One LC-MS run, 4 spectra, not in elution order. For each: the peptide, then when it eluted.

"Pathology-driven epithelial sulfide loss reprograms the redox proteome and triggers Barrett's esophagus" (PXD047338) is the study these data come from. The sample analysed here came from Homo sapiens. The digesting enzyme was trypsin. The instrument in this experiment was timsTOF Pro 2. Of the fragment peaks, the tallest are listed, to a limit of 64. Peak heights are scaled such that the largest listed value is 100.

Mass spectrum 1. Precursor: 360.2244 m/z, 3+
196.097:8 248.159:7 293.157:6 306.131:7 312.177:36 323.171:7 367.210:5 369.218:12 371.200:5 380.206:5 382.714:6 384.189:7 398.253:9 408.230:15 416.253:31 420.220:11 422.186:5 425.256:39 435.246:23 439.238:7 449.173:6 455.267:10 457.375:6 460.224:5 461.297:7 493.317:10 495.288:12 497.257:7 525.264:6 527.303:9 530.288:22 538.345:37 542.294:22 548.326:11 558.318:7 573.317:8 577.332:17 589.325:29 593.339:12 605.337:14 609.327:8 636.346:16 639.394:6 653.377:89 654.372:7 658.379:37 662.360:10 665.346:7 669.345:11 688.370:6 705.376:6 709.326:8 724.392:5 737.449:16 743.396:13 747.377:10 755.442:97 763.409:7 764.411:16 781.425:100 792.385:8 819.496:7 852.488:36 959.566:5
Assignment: LLPPKNPATK
Probability: 99%
Lower-ranked matches: none
Assigned peaks: 248.159: y2+; 369.218: y7-H2O++; 416.253: y4+; 530.288: y5+; 605.337: internal-PPKNPA; 609.327: internal-PKNPAT; 658.379: y6+; 755.442: y7+; 852.488: y8+
tR = 25.3 min

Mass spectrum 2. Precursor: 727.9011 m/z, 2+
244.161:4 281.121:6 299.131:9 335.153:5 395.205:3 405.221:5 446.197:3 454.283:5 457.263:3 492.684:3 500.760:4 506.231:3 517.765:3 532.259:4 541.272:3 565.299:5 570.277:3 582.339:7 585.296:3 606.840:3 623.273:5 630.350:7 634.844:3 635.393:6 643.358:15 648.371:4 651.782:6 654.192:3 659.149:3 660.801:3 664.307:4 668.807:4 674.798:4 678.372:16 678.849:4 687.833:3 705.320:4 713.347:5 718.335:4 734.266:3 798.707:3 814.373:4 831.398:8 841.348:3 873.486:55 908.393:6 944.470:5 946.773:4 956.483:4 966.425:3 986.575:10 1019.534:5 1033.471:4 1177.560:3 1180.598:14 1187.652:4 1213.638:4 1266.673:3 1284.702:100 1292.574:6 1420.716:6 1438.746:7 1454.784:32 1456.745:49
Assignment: VAPSNLPQGHPLPK
Probability: 99%
Lower-ranked matches: none
Assigned peaks: 244.161: y2+; 281.121: internal-PSN-H2O; 299.131: internal-PSN; 405.221: internal-GHPL; 541.272: b11-NH3++; 565.299: b6-NH3+; 648.371: y6+; 678.372: y13++; 873.486: y8+; 986.575: y9+; 1187.652: y11+; 1266.673: y12-H2O+; 1284.702: y12+
tR = 39.5 min

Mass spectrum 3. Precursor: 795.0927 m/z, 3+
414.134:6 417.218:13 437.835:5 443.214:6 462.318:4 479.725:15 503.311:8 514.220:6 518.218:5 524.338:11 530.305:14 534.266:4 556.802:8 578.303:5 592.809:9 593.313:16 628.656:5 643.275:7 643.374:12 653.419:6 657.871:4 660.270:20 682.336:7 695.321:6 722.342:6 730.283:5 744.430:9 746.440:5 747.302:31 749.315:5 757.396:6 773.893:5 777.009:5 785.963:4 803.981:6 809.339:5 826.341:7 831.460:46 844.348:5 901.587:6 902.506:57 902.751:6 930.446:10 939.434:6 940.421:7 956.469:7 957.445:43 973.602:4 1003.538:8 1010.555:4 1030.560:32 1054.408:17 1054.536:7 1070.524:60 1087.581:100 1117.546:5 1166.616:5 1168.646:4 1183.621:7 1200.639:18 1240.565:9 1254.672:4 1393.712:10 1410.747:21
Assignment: NAQM[Oxidation]AQSPILLLGGAASTLLQNR
Probability: 99%
Lower-ranked matches: none
Assigned peaks: 417.218: y3+; 530.305: y4+; 660.270: b6+; 730.283: b7-NH3+; 744.430: y6+; 747.302: b7+; 826.341: b8-H2O+; 831.460: y7+; 844.348: b8+; 902.506: y8+; 939.434: b9-H2O+; 940.421: b9-NH3+; 957.445: b9+; 1030.560: y10+; 1070.524: b10+; 1087.581: y11+; 1183.621: b11+; 1393.712: b14-NH3+; 1410.747: b14+
tR = 138.6 min

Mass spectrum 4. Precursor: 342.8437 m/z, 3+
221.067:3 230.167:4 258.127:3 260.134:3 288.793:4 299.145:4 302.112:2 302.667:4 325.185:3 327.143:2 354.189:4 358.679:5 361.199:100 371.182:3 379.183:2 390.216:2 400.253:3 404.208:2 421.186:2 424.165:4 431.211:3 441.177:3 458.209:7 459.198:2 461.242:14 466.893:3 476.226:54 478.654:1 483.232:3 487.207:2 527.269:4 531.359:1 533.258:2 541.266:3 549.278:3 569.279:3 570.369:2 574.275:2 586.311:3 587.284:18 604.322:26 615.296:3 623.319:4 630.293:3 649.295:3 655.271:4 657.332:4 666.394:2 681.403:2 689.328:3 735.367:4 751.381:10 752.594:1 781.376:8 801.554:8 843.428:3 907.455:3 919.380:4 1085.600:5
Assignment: QFFKDWR
Probability: 99%
Lower-ranked matches: none
Assigned peaks: 258.127: b2-H2O+; 302.112: internal-DW; 302.667: y4++; 361.199: y2+; 459.198: y3-NH3+; 476.226: y3+; 586.311: y4-H2O+; 604.322: y4+; 649.295: b5-NH3+
tR = 50.9 min